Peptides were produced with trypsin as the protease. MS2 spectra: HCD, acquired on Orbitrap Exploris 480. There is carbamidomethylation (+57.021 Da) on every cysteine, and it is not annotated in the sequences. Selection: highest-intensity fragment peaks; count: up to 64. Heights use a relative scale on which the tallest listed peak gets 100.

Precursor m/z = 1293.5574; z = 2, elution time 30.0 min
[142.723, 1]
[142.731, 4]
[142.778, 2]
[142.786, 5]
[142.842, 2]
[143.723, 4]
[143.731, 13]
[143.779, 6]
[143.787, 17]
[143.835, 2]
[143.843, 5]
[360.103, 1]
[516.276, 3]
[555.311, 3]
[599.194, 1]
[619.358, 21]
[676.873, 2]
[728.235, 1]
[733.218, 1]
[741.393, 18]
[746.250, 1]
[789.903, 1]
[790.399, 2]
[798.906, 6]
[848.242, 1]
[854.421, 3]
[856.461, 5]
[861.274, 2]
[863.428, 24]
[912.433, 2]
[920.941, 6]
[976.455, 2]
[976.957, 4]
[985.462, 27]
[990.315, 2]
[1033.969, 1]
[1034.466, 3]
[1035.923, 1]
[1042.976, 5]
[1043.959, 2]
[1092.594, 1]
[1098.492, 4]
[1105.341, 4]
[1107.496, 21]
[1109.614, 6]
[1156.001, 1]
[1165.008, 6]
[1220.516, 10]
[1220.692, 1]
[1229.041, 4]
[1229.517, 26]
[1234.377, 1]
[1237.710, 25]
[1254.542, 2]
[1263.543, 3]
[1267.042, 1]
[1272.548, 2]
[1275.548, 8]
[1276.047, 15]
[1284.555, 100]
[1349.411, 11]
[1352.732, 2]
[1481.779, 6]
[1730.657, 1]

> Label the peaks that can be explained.
int DED 360.103, y(5) 516.276, b(5)-H2O 599.194, y(11)^2 619.358, y(12)^2 676.873, b(6)-H2O 728.235, y(13)^2 741.393, b(6) 746.250, y(14)-H2O^2 789.903, y(14)-NH3^2 790.399, y(14)^2 798.906, y(15)-H2O^2 854.421, y(8) 856.461, b(7) 861.274, y(15)^2 863.428, y(16)-NH3^2 912.433, y(16)^2 920.941, y(17)-H2O^2 976.455, y(17)-NH3^2 976.957, y(17)^2 985.462, b(8) 990.315, y(18)-H2O^2 1033.969, y(18)-NH3^2 1034.466, b(17)^2 1035.923, y(18)^2 1042.976, y(10)-NH3 1092.594, y(19)-H2O^2 1098.492, b(9) 1105.341, y(19)^2 1107.496, y(10) 1109.614, y(20)-H2O^2 1156.001, y(20)^2 1165.008, b(21)^2 1220.516, y(11)-NH3 1220.692, y(21)^2 1229.041, b(10) 1234.377, y(11) 1237.710, precursor-H2O^2 1284.555, b(11) 1349.411, y(12) 1352.732, y(13) 1481.779, b(14) 1730.657

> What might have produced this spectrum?
1) EQDEDEDEDEDKPRPSRPSQGK (99%)